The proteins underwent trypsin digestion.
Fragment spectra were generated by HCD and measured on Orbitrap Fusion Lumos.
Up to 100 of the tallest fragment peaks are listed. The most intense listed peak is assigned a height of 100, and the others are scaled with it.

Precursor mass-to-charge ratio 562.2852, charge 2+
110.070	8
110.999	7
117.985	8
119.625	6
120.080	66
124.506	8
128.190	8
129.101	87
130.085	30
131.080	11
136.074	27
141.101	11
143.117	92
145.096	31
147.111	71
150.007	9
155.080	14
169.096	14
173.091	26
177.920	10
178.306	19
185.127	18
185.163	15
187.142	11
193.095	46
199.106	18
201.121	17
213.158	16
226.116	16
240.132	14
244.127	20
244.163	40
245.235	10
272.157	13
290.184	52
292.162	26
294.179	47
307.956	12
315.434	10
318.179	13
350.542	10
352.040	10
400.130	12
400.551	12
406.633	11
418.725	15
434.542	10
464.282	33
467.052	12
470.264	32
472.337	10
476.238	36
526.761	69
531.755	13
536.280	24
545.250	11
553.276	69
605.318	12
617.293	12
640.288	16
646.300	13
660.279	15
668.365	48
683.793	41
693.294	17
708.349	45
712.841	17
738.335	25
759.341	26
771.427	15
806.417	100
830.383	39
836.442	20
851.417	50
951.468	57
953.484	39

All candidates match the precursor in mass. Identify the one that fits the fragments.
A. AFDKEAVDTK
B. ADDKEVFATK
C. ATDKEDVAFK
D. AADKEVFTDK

C: ATDKEDVAFK. Matches (b and y ions) = 2 for A, 2 for B, 14 for C and 2 for D.

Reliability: near certain, 99%
Identified fragments: immonium F at 120.080 | y1-18 at 129.101 | y1-17 at 130.085 | a2 at 145.096 | y1 at 147.111 | b2-18 at 155.080 | b2 at 173.091 | y2 at 294.179 | VAF internal at 318.179 | y7(2+) at 418.725 | y4 at 464.282 | y8(2+) at 476.238 | y9(2+) at 526.761 | b5 at 545.250 | prec-18(2+) at 553.276 | b6 at 660.279 | y6 at 708.349 | b7 at 759.341 | b8 at 830.383 | y7 at 836.442 | y8 at 951.468